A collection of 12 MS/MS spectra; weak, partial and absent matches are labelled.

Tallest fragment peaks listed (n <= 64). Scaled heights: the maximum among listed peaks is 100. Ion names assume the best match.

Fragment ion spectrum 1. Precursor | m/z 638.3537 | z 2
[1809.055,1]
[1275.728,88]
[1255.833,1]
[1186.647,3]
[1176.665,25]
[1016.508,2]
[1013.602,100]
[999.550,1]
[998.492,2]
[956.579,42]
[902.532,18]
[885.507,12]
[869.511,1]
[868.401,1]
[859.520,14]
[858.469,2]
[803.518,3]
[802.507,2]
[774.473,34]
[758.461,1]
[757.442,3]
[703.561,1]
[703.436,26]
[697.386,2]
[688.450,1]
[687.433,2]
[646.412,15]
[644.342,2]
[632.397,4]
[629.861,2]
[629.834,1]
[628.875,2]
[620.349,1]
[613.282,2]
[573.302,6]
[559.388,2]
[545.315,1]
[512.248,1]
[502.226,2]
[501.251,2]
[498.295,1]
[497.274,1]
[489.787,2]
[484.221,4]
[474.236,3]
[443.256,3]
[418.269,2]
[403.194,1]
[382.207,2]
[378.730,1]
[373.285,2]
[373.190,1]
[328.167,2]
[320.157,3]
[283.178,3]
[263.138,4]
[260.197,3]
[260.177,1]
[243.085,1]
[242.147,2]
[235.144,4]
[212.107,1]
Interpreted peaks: 774.473 y6; 902.532 y7; 646.412 y5; 885.507 y7-NH3; 484.221 b4-H2O; 757.442 y6-NH3; 443.256 y7-NH3 2+; 474.236 a4; 260.197 y2; 1016.508 b8; 559.388 y4; 502.226 b4; 501.251 internal-MLQQ; 373.285 y3; 998.492 b8-H2O; 629.834 parent-NH3 2+; 373.190 internal-MLQ; 243.085 b2-H2O; 378.730 y6-H2O 2+
Likeliest peptide: EMLQQSK(+58.01)ILK (confidence 75%)

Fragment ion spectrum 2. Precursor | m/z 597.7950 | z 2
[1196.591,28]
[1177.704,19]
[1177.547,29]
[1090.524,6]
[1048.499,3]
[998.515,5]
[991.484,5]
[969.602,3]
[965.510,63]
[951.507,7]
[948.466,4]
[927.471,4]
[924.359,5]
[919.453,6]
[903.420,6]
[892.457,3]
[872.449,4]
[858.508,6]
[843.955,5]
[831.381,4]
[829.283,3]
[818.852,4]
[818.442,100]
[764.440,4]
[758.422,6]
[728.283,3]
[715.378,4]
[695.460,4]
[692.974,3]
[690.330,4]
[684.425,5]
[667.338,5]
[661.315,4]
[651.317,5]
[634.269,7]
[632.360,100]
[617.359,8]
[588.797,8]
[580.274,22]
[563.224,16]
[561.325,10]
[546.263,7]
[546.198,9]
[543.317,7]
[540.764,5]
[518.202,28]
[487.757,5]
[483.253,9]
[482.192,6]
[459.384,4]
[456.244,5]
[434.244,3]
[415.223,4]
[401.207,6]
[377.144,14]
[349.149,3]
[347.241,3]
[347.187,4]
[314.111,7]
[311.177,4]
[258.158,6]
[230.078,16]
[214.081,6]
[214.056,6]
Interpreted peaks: 632.360 y5; 818.442 y6; 965.510 y7; 230.078 b2; 563.224 b4; 377.144 b3; 561.325 y4; 483.253 y7 2+; 546.198 b4-NH3; 634.269 b5; 543.317 y4-H2O; 401.207 y6-NH3 2+; 347.187 y3; 349.149 a3
Likeliest peptide: DNFWAK(+86.04)AEK (confidence 75%); or DNFWAKAEK(+86.04) (confidence 10%)

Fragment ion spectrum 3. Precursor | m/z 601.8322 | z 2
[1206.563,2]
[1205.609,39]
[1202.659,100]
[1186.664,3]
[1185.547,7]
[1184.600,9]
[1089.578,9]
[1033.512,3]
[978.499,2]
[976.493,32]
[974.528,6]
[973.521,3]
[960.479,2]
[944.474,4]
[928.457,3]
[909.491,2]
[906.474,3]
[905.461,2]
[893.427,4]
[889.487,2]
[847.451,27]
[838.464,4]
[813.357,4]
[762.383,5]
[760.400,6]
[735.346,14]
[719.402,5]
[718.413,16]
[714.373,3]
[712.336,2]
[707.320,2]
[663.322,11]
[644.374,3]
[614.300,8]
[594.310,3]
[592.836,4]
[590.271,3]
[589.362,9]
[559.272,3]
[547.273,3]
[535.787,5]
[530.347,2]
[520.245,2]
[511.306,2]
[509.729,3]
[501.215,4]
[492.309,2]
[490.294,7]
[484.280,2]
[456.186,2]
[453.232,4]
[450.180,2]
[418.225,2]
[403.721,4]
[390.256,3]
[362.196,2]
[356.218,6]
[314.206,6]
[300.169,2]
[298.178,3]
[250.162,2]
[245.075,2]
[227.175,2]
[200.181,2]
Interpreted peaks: 1202.659 parent; 976.493 y7; 847.451 y6; 718.413 y5; 1089.578 y8; 589.362 y4; 614.300 b5; 490.294 y3; 356.218 b3; 592.836 parent-H2O 2+; 501.215 internal-LEEE; 227.175 b2
Likeliest peptide: LLEEEVTK(+86.04)R (confidence 90%)

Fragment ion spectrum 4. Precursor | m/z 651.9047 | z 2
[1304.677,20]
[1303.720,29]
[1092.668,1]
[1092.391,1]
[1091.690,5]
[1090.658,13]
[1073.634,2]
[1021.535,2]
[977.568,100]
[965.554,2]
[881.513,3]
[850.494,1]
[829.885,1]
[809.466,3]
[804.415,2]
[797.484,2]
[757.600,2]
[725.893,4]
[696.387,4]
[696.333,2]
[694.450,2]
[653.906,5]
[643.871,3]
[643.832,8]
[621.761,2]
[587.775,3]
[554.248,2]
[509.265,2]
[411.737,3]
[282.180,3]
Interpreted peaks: 977.568 y8; 1090.658 y9; 696.387 y5; 282.180 internal-LPA; 809.466 y6; 1073.634 y9-NH3; 694.450 b7
Likeliest peptide: VLLPAISK(+86.04)TFK (confidence 65%); or VLLPAISKTFK(+86.04) (confidence 25%)

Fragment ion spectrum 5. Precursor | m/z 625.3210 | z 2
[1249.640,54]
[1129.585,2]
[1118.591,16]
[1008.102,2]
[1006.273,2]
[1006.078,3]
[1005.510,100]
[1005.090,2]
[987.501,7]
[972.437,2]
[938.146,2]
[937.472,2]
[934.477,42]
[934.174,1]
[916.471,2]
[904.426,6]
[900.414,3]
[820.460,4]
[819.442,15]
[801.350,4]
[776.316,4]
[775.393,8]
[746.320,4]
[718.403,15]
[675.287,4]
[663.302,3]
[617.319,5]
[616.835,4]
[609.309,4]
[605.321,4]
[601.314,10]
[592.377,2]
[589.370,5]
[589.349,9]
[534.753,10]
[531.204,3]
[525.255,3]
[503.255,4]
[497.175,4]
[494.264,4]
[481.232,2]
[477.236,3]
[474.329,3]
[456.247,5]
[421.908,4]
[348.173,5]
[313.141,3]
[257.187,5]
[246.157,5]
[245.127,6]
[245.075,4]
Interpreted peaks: 1005.510 y8; 1249.640 parent; 934.477 y7; 1118.591 y9; 718.403 y5; 819.442 y6; 589.349 y4; 987.501 y8-H2O; 245.127 b2; 245.075 internal-ED; 503.255 y8 2+; 776.316 b7; 474.329 y3; 972.437 b8-H2O; 916.471 y7-H2O
Likeliest peptide: MLADTEDK(+86.04)LK (confidence 80%); or MLADTEDKLK(+86.04) (confidence 5%)

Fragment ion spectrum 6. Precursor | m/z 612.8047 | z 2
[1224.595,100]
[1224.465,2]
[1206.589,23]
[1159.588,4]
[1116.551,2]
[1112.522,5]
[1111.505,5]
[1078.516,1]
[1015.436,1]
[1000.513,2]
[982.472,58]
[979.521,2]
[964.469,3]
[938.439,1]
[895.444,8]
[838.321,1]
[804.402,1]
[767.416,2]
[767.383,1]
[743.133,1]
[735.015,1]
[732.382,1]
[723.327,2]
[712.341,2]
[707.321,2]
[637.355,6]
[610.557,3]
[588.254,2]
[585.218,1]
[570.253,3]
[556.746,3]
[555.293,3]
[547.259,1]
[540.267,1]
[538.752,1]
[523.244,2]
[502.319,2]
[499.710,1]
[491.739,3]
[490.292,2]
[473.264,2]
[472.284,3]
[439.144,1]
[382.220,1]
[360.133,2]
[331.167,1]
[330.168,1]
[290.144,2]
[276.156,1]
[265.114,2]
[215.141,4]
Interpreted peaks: 1224.595 parent; 982.472 y7; 895.444 y6; 637.355 y4; 1111.505 y8; 215.141 a2; 491.739 y7 2+; 964.469 y7-H2O; 472.284 y3-H2O; 490.292 y3; 588.254 b5; 473.264 y3-NH3; 547.259 y8-H2O 2+; 276.156 y2; 330.168 b3
Likeliest peptide: IESEEFK(+86.04)EK (confidence 90%)

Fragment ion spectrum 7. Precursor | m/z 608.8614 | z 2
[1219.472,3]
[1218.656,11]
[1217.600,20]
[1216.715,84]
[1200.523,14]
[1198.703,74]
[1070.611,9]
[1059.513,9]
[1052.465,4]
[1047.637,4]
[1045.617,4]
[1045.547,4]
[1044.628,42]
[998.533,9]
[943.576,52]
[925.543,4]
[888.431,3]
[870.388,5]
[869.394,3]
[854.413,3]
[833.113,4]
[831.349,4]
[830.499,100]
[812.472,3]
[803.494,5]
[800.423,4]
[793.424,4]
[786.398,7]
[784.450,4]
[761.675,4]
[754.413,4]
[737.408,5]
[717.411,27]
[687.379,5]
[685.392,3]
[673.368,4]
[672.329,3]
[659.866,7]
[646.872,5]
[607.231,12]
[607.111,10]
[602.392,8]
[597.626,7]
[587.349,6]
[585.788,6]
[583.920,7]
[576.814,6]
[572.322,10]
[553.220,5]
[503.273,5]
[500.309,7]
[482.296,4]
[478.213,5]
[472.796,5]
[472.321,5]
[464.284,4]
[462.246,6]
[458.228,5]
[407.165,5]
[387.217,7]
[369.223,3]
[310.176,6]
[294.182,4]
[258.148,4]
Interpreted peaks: 830.499 y6; 1216.715 parent; 943.576 y7; 1044.628 y8; 717.411 y5; 1070.611 b9; 602.392 y4; 500.309 b5; 387.217 b4; 482.296 b5-H2O; 258.148 y2-NH3; 812.472 y6-H2O
Likeliest peptide: TATILDK(+86.04)LQK (confidence 80%); or TATILDKLQK(+86.04) (confidence 10%)

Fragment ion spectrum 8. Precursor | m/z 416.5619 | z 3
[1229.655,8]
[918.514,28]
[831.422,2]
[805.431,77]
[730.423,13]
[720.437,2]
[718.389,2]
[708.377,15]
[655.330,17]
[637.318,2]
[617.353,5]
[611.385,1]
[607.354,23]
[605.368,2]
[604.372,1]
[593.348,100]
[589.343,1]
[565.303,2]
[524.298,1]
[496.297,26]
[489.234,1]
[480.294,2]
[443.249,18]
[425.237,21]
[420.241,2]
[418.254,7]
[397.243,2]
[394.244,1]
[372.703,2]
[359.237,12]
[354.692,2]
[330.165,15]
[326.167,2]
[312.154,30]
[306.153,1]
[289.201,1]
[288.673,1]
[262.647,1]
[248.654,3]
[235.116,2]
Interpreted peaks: 593.348 y5; 805.431 y7; 312.154 b2-H2O; 918.514 y8; 496.297 y4; 425.237 b3-H2O; 443.249 b3; 655.330 b5; 330.165 b2; 708.377 y6; 359.237 y3; 248.654 y4 2+; 235.116 internal-PH; 354.692 y6 2+; 637.318 b5-H2O; 306.153 internal-PHA
Likeliest peptide: EK(+72.02)IPDPHALR (confidence 75%)

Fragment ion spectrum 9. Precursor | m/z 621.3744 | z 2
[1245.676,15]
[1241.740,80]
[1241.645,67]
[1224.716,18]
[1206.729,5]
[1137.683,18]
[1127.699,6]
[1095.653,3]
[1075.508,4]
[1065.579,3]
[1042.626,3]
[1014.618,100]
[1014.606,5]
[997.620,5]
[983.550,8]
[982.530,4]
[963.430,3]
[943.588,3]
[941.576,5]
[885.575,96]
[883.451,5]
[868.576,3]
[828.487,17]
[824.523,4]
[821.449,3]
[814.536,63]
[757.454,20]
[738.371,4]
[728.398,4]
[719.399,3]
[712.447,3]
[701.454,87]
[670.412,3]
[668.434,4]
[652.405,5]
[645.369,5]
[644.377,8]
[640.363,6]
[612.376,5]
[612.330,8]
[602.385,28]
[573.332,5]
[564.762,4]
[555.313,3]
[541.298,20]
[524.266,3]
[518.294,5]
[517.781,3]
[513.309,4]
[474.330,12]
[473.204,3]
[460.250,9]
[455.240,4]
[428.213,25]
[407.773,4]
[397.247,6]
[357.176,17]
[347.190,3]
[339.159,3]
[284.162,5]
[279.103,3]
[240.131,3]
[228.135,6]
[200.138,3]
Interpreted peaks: 1014.618 y8; 885.575 y7; 701.454 y5; 1241.740 parent; 814.536 y6; 602.385 y4; 428.213 b4; 541.298 b5; 357.176 b3; 474.330 y3; 1127.699 y9; 640.363 b6; 228.135 b2; 612.376 parent-H2O 2+; 407.773 y6 2+; 200.138 a2; 524.266 b5-NH3
Likeliest peptide: NLEAIVQK(+86.04)IK (confidence 75%); or NLEAIVQKIK(+86.04) (confidence 15%)

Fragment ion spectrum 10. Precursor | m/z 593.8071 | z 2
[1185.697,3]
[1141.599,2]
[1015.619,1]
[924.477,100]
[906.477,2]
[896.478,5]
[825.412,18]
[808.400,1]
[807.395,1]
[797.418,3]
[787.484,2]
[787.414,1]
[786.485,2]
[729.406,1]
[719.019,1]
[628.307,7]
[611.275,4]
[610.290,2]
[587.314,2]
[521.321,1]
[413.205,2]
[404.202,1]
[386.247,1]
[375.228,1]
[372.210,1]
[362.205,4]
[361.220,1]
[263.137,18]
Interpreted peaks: 924.477 b8; 263.137 y2; 825.412 b7; 896.478 a8; 362.205 y3; 611.275 b6; 413.205 b7 2+; 404.202 b7-H2O 2+; 807.395 b7-H2O
Likeliest peptide: HSIGDTK(+86.04)VPF (confidence 40%)

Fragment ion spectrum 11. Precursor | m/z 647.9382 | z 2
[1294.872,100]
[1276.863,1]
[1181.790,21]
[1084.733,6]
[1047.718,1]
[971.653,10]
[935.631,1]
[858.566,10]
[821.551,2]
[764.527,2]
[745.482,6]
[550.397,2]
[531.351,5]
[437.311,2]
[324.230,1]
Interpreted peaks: 1294.872 parent; 1181.790 y10; 858.566 y7; 971.653 y8; 745.482 y6; 1084.733 y9; 531.351 y5; 437.311 b4; 821.551 b7; 550.397 b5; 764.527 b6; 324.230 b3; 1047.718 b9
Likeliest peptide: LPIILK(+86.04)GILTK (confidence 90%)

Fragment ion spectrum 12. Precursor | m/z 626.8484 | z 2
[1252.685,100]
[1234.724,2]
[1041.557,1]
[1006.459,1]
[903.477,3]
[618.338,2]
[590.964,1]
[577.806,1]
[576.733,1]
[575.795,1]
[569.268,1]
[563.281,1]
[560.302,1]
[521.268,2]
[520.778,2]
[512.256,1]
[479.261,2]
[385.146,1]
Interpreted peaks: 1252.685 parent; 903.477 y7; 479.261 b4; 520.778 y8 2+; 618.338 parent-NH3 2+; 512.256 y8-NH3 2+; 560.302 y5
Likeliest peptide: VIHEK(+86.04)DGQIK (confidence 35%)

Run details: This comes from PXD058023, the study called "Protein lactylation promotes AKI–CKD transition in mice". organism=Mus musculus. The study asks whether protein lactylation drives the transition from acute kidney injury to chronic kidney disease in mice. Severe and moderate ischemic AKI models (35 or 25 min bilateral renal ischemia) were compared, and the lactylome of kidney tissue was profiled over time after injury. The proteins were cleaved with trypsin. Note that the instrument was timsTOF Pro. Fragments with a clear isotope pattern were recalculated as singly charged ions.